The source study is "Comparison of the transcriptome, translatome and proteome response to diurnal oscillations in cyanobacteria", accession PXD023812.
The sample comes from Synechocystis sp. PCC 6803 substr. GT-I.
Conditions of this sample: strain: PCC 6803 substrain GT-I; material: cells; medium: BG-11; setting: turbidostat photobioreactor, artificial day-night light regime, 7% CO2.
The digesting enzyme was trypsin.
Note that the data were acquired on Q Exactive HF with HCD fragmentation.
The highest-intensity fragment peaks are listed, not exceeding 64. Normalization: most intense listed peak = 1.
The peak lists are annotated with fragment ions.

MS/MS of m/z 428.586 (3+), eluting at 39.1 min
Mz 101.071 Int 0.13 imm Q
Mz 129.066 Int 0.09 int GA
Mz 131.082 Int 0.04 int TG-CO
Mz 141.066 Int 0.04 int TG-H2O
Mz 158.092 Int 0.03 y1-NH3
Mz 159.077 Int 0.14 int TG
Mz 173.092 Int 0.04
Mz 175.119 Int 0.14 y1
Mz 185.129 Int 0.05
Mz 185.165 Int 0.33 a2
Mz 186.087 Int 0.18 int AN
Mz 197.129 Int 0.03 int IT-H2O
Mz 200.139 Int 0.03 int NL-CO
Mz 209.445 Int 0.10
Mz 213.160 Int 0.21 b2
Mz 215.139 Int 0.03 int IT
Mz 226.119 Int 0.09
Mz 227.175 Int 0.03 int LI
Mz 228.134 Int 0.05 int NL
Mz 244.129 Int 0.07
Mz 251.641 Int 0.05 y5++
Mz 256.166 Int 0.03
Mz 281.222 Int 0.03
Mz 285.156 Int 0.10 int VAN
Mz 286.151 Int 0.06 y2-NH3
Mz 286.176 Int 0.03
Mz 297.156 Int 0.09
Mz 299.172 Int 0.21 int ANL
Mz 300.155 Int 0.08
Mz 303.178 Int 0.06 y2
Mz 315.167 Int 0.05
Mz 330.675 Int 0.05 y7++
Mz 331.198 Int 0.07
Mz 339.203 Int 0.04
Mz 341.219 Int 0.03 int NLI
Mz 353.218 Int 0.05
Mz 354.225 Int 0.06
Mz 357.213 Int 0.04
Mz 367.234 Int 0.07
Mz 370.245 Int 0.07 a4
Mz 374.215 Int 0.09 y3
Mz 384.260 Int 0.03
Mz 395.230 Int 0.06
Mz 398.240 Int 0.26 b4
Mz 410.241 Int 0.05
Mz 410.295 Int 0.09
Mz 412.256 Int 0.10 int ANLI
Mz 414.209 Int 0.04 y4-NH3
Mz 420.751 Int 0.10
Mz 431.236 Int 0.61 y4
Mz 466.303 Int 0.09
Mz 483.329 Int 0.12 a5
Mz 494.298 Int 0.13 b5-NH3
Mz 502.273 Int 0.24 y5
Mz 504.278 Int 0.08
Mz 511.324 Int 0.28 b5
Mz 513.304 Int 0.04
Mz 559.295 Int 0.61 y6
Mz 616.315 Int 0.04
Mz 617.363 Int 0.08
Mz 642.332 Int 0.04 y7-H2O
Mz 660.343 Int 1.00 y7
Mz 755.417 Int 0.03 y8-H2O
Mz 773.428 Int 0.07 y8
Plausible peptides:
1. LVANLITGAGAQR - 99%
PTMs: none
Calculated mass: 1282.7357 Da
Bonds covered: 10 of 12
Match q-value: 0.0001
Protein match: Ribose-phosphate pyrophosphokinase (prs, Q55848)
Taxon: Synechocystis sp.
Observed mass: 1282.736 Da
Order not shown by the fragments: L1-V2, A3-N4